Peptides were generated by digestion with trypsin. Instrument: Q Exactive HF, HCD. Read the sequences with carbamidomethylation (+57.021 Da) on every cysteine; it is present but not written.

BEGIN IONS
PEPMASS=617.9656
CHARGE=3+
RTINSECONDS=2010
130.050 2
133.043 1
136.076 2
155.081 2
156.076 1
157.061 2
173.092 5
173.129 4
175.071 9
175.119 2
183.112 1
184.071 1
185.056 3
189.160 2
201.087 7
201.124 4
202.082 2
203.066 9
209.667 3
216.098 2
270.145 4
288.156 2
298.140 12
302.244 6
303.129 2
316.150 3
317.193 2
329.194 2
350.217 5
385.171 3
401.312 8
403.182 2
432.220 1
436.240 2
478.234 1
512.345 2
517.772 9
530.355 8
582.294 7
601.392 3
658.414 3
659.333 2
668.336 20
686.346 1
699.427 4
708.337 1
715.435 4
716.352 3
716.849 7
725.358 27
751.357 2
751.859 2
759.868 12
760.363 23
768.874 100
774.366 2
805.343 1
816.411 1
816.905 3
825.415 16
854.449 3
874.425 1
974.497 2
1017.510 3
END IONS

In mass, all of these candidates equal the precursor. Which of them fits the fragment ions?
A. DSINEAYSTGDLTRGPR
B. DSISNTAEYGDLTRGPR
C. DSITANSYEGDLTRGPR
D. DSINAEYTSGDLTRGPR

Chosen: B (DSISNTAEYGDLTRGPR). The number of matched b and y ions is 9 for A, 14 for B, 10 for C and 9 for D.

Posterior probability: 99%
Interpreted peaks: 136.076 [Imm-Y] | 155.081 [int. GP] | 173.092 [int. TA] | 173.129 [int. SI-CO] | 175.071 [a2] | 175.119 [y1] | 183.112 [int. SI-H2O] | 184.071 [int. SN-H2O] | 185.056 [b2-H2O] | 201.087 [int. AE] | 201.124 [int. SI] | 202.082 [int. SN] | 203.066 [b2] | 216.098 [int. NT] | 288.156 [a3] | 298.140 [b3-H2O] | 303.129 [int. SNT] | 316.150 [b3] | 329.194 [y3] | 350.217 [y6 2+] | 385.171 [b4-H2O] | 403.182 [b4] | 436.240 [y8 2+] | 517.772 [y9 2+] | 582.294 [y10 2+] | 659.333 [y12-H2O 2+] | 668.336 [y12 2+] | 699.427 [y6] | 716.352 [y13-H2O 2+] | 716.849 [y13-NH3 2+] | 725.358 [y13 2+] | 759.868 [y14-H2O 2+] | 760.363 [y14-NH3 2+] | 768.874 [y14 2+] | 816.411 [y15-H2O 2+] | 816.905 [y15-NH3 2+] | 825.415 [y15 2+] | 854.449 [y8-NH3] | 1017.510 [y9-NH3]